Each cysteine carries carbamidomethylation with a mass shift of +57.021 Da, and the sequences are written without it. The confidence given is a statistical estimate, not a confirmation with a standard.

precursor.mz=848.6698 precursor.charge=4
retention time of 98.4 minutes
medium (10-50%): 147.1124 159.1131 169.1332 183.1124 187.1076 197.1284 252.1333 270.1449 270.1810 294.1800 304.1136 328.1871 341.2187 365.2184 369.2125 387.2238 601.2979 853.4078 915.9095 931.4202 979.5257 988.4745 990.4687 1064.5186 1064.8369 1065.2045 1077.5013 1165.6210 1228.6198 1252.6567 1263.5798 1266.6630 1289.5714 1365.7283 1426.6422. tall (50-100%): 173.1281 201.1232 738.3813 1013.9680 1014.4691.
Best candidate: LSSVLLNSHTDVVPVFQEYWSHDPFEAFK (confidence 0.99)
Theoretical neutral mass: 3390.6561 Da; Matched intensity: 78%; Source protein: N-acyl-aliphatic-L-amino acid amidohydrolase (ACY1, F6REA4); Location: 72-100; Order taken from the database: L1-S2, S3-V4, L5-V12, P14-V15, F16-E18, P24-E26
Labelled peaks:
  738.3813 y_6+
  1014.4691 y_16++ 13C
  173.1281 a_2+
  201.1232 b_2+
  1013.9680 y_16++
  270.1449 b_3-H2O+
  1077.5013 y_9+
  365.2184 y_3+
  369.2125 b_4-H2O+
  169.1332 VP-CO internal
  853.4078 y_7+
  147.1124 y_1+
  183.1124 y_3++
  915.9095 y_14++
  294.1800 y_2+
  197.1284 VP internal
  990.4687 y_8+
  1263.5798 y_10+
  387.2238 b_4+
  601.2979 PVFQE internal
  1266.6630 b_12+
  1064.5186 y_27+++
  159.1131 SV-CO internal
  341.2187 LLN internal
  1426.6422 y_11+
  187.1076 SV internal
  1365.7283 b_13+

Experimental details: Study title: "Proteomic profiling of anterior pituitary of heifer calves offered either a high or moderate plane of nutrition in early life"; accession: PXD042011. The sample is from Bos taurus. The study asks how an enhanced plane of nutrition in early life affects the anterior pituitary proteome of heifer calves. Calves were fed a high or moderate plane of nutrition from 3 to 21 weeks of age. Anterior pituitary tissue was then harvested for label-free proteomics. Sample conditions: material: anterior pituitary; treatment: high plane of nutrition; time: 21 weeks of age. Proteolysis: trypsin. Spectra from Q Exactive HF, fragmentation method HCD.